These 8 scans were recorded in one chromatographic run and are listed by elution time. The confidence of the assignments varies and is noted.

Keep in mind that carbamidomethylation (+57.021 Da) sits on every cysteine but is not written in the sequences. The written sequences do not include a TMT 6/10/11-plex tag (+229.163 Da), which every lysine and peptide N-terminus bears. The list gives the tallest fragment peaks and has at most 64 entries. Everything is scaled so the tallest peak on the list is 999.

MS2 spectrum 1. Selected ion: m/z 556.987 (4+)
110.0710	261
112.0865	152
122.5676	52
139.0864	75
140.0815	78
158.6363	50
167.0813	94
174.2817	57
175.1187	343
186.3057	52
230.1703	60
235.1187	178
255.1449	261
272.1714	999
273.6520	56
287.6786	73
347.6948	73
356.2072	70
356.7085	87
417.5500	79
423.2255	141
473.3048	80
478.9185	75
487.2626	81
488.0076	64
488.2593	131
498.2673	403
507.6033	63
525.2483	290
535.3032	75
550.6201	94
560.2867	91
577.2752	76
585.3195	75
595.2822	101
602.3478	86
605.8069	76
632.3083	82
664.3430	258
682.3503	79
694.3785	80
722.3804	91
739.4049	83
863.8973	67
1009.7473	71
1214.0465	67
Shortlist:
- SREHPHS[Phospho]RS[Phospho]PS[Phospho]PEPR (confidence 0.95)
Bond coverage: 7 of 14 | Neutral mass: 2223.919 Da
Fragment assignments: y1 (175.1187); y2 (272.1714); y4 (498.2673); b2 (473.3048); b3 (602.3478); b4 (739.4049); b6²⁺ (487.2626); y2-NH3 (255.1449); y6-H3PO4 (664.3430); b3-NH3 (585.3195); b4-NH3 (722.3804); HP internal (235.1187); imm(H) (110.0710); imm(R-NH3) (112.0865); tag ion (230.1703)

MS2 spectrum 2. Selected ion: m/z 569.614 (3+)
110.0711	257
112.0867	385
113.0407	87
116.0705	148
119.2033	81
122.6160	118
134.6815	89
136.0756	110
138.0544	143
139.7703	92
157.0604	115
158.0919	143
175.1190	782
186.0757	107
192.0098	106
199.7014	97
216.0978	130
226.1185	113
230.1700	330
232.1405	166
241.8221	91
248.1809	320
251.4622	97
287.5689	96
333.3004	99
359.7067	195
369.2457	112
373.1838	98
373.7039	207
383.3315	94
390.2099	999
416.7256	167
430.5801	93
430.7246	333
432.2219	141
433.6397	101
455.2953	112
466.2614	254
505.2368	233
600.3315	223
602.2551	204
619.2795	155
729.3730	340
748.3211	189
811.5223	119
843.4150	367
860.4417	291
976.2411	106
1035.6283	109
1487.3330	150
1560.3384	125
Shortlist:
- RSSGENVENN[Deamidated]SQR (confidence 0.98)
Bond coverage: 7 of 12 | Neutral mass: 1705.820 Da
Fragment assignments: y1 (175.1190); y3 (390.2099); y4 (505.2368); y5 (619.2795); y6 (748.3211); b5²⁺ (373.7039); b6 (860.4417); b6²⁺ (430.7246); y1-NH3 (158.0919); y3-NH3 (373.1838); y5-NH3 (602.2551); b2-H2O (455.2953); b4-NH3 (600.3315); b5-NH3 (729.3730); b6-NH3 (843.4150); SQ internal (216.0978); imm(R-NH3) (112.0867); tag ion (230.1700)

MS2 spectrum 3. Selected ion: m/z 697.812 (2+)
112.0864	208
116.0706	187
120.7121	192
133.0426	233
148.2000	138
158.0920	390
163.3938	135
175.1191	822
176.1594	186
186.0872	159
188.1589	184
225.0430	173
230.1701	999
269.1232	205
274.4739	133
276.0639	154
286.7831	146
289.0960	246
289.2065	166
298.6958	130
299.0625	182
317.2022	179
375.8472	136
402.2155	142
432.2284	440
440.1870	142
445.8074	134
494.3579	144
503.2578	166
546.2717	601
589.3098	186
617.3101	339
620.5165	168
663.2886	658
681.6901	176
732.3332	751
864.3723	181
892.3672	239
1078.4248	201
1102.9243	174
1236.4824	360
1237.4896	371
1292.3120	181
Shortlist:
- SN[Deamidated]NADCQAER (confidence 0.95)
Bond coverage: 7 of 9 | Neutral mass: 1393.609 Da
Fragment assignments: y1 (175.1191); y4 (503.2578); y5 (663.2886); y9 (1078.4248); b1 (317.2022); b2 (432.2284); b3 (546.2717); b4 (617.3101); b5 (732.3332); b6 (892.3672); y1-NH3 (158.0920); a1 (289.2065); a6 (864.3723); NA internal (186.0872); DC internal (276.0639); CQ internal (289.0960); imm(R-NH3) (112.0864); imm(C(cam)) (133.0426); tag ion (230.1701)

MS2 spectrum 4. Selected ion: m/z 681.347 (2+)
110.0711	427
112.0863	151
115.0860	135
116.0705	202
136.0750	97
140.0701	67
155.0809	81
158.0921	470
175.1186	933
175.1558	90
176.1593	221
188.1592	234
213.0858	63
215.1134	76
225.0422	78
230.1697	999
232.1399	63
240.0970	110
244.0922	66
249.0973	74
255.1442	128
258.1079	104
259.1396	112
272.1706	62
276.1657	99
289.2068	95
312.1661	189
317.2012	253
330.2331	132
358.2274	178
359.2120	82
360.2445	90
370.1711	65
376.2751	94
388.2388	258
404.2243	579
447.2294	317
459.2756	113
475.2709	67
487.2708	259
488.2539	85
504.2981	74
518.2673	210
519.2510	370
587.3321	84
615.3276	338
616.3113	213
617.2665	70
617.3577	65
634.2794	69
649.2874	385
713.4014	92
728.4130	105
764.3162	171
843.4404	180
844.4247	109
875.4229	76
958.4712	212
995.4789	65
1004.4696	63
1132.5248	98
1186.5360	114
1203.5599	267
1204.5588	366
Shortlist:
- QEQIDN[Deamidated]QTR (confidence 0.99)
Bond coverage: 8 of 8 | Neutral mass: 1360.679 Da
Fragment assignments: y1 (175.1186); y2 (276.1657); y3 (404.2243); y4 (519.2510); y5 (634.2794); y7 (875.4229); y8 (1004.4696); b1 (358.2274); b2 (487.2708); b3 (615.3276); b4 (728.4130); b5 (843.4404); b6 (958.4712); y1-NH3 (158.0921); y2-NH3 (259.1396); a1 (330.2331); a2 (459.2756); a3 (587.3321); imm(R-NH3) (112.0863); tag ion (230.1697)

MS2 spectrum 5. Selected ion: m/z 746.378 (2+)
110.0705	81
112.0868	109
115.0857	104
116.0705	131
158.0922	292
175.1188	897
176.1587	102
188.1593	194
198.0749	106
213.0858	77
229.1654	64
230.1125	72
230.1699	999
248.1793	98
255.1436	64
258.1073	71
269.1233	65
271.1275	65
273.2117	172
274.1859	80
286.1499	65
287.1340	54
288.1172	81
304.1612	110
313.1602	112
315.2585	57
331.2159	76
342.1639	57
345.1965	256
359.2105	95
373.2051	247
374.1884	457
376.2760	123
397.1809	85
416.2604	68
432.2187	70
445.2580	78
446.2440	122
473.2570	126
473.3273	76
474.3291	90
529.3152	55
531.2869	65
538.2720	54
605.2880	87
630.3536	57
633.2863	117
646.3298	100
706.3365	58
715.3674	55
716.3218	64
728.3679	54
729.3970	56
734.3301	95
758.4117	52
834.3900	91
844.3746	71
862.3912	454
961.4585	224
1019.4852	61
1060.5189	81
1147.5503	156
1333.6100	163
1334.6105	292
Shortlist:
- N[Deamidated]QCTQVVQER (confidence 0.99)
Bond coverage: 9 of 9 | Neutral mass: 1490.741 Da
Fragment assignments: y1 (175.1188); y2 (304.1612); y3 (432.2187); y4 (531.2869); y5 (630.3536); y6 (758.4117); y8 (1019.4852); y9 (1147.5503); b1 (345.1965); b2 (473.2570); b3 (633.2863); b4 (734.3301); b5 (862.3912); b6 (961.4585); b7 (1060.5189); y1-NH3 (158.0922); y2-H2O (286.1499); y2-NH3 (287.1340); b4-H2O (716.3218); b5-H2O (844.3746); a2 (445.2580); a3 (605.2880); a4 (706.3365); a5 (834.3900); imm(R-NH3) (112.0868); tag ion (230.1699)

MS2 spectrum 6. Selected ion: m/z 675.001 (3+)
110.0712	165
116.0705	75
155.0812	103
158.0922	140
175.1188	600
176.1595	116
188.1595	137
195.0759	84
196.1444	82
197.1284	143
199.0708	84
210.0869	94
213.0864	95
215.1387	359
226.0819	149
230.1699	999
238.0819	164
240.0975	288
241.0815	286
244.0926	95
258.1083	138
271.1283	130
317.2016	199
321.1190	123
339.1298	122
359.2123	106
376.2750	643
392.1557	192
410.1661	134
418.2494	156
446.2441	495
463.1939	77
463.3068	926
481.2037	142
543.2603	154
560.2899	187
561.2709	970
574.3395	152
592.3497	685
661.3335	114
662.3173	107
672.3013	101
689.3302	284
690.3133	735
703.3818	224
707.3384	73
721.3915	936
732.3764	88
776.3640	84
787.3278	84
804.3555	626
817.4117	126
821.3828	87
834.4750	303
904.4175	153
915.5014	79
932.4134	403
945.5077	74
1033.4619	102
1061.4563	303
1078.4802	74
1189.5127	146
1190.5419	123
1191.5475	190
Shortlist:
- SEN[Deamidated]ENQEQIEESK (confidence 0.85)
- SENEN[Deamidated]QEQIEESK (confidence 0.15)
These differ only in where the modification sits.
Bond coverage: 12 of 12 | Neutral mass: 2021.981 Da
Fragment assignments, assuming the first: y1 (376.2750); y2 (463.3068); y3 (592.3497); y4 (721.3915); y5 (834.4750); b1 (317.2016); b2 (446.2441); b3 (561.2709); b4 (690.3133); b5 (804.3555); b6 (932.4134); b7 (1061.4563); b8 (1189.5127); y3-H2O (574.3395); y4-H2O (703.3818); y6-NH3 (945.5077); b3-H2O (543.2603); b4-H2O (672.3013); b5-NH3 (787.3278); a2 (418.2494); a4 (662.3173); a5 (776.3640); a6 (904.4175); a7 (1033.4619); EN-H2O internal (226.0819); QE-H2O internal (240.0975); EN internal (244.0926); QE internal (258.1083); tag ion (230.1699)

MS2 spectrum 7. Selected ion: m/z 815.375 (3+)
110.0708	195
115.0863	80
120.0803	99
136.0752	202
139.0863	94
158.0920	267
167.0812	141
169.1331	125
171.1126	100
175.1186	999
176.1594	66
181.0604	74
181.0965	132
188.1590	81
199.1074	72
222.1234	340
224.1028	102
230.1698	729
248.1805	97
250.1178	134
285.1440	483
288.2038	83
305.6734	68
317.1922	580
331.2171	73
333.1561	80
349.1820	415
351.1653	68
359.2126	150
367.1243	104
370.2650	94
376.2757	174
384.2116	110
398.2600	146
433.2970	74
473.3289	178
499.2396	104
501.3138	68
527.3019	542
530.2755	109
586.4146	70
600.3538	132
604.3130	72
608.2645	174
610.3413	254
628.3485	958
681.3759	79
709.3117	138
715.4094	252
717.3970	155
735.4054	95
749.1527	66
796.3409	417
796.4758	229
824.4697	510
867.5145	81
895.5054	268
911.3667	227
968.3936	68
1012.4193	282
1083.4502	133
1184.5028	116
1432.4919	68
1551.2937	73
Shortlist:
- PAETPVATS[Phospho]PTATDSTSGDSSR (confidence 0.70)
- PAETPVAT[Phospho]SPTATDSTSGDSSR (confidence 0.30)
These differ only in where the modification sits.
Neutral mass: 2443.103 Da
Fragment assignments, assuming the first: y1 (175.1186); y3 (349.1820); y6 (608.2645); y7 (709.3117); y8 (796.3409); y9 (911.3667); y10 (1012.4193); y11 (1083.4502); y12 (1184.5028); b2 (398.2600); b3 (527.3019); b4 (628.3485); b6 (824.4697); b7 (895.5054); y1-NH3 (158.0920); b4-H2O (610.3413); a2 (370.2650); a4 (600.3538); a6 (796.4758); a7 (867.5145); VA internal (171.1126); TP-H2O internal (181.0965); TP internal (199.1074); tag ion (230.1698)

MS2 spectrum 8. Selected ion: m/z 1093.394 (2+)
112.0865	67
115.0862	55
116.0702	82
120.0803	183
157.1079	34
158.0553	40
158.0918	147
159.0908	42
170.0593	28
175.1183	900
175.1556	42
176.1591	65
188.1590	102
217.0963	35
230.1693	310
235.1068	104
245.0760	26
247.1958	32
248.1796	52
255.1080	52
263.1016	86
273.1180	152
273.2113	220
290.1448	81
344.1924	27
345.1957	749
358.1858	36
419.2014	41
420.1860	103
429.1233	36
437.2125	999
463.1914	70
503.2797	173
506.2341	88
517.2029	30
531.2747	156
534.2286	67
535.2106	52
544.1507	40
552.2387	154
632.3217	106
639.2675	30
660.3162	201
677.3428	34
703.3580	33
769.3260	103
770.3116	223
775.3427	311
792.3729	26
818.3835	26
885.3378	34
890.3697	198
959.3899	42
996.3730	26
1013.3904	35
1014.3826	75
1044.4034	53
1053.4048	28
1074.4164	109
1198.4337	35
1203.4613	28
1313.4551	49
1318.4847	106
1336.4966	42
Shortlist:
- DWEDDSDEDMS[Phospho]N[Deamidated]FDR (confidence 0.90)
Bond coverage: 10 of 14 | Neutral mass: 2184.773 Da
Fragment assignments: y1 (175.1183); y2 (290.1448); y3 (437.2125); y4 (552.2387); b1 (345.1957); b2 (531.2747); b3 (660.3162); b4 (775.3427); b5 (890.3697); b9 (1336.4966); y1-H2O (157.1079); y1-NH3 (158.0918); y2-NH3 (273.1180); y3-H2O (419.2014); y3-NH3 (420.1860); y4-H2O (534.2286); y4-NH3 (535.2106); y8-H3PO4 (996.3730); y10-H3PO4 (1198.4337); y11-H3PO4 (1313.4551); b6-H2O (959.3899); b7-H2O (1074.4164); b8-H2O (1203.4613); b9-H2O (1318.4847); a2 (503.2797); a3 (632.3217); precursor-H3PO4²⁺ (1044.4034); N[Deamidated]F-CO internal (235.1068); ED internal (245.0760); N[Deamidated]F internal (263.1016); imm(R-NH3) (112.0865); imm(F) (120.0803); imm(W) (159.0908); tag ion (230.1693)

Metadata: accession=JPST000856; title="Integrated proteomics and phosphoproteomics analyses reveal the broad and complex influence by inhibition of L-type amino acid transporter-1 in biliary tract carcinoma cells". Sample origin: Homo sapiens. The proteins underwent trypsin digestion. The experiment used Q Exactive as its mass spectrometer.